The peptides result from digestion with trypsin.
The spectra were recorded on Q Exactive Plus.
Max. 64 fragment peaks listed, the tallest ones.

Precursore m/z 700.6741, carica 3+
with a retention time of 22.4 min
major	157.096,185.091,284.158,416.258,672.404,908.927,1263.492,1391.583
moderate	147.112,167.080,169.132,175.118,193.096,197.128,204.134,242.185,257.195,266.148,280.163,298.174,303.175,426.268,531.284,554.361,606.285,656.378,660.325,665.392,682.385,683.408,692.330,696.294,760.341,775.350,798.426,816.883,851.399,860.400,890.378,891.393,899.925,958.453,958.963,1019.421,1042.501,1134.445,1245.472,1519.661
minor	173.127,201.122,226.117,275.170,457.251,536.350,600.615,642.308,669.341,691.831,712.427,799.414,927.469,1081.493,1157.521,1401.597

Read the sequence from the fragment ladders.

Precursor record: m/z 700.6741 | charge 3+ | neutral mass 2099.000 Da.

y-ion series, C-terminus onward, starting at 19.018 (water plus a proton):
y1 175.118: +156.100 = R
y2 303.175: +128.057 = Q
y3 416.258: +113.083 = L/I
y4 531.284: +115.026 = D
y5 660.325: +129.041 = E
y6 775.350: +115.025 = D
y7 890.378: +115.028 = D
y8 1019.421: +129.043 = E
y9 1134.445: +115.024 = D
y10 1263.492: +129.047 = E
y11 1391.583: +128.091 = K
Last y ion to whole peptide (MH+): 708.42 = an unassigned stretch

b series read N-terminus first; origin at a proton (1.007):
b2 185.091: +184.084 = a gap that may be P + S (this step gives no order)
b3 284.158: +99.067 = V

Between the cleavages of b 284.158 and y 1391.583, by the precursor mass: 425.27 = an unassigned stretch

So far the sequence reads <gap 184.084>V<gap 425.27>KEDEDDEDLQR, with masses in place of the unread parts. L = Leu or Ile.

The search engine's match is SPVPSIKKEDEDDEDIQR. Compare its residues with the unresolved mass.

- SP: calculated 184.085, observed 184.084
- PSIK: calculated 425.264, observed 425.27
Calculated mass 2099.002 Da; observed 2099.000 Da.

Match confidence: almost certain, 99%
Interpreted peaks:
ion	m/z
a2	157.10
b2-H2O	167.08
int(PV-CO)	169.13
int(SI-CO)	173.13
y1	175.12
b2	185.09
int(PV)	197.13
int(SI)	201.12
int(IK)	242.19
int(KK)	257.20
y4 2+	266.15
int(PSI-H2O)	280.16
b3	284.16
int(PSI)	298.17
y2	303.18
y3	416.26
int(PSIK)	426.27
y4	531.28
int(PSIKK)	554.36
y15 3+	606.29
y5	660.33
int(PSIKKE)	683.41
y11 2+	696.29
y12 2+	760.34
y6	775.35
y13 2+	816.88
y14-H2O 2+	851.40
y14 2+	860.40
y7	890.38
y15-H2O 2+	899.93
y15 2+	908.93
y16 2+	958.45
y16 2+ 13C	958.96
y8	1019.42
y9	1134.45
y10-H2O	1245.47
y10	1263.49
y11	1391.58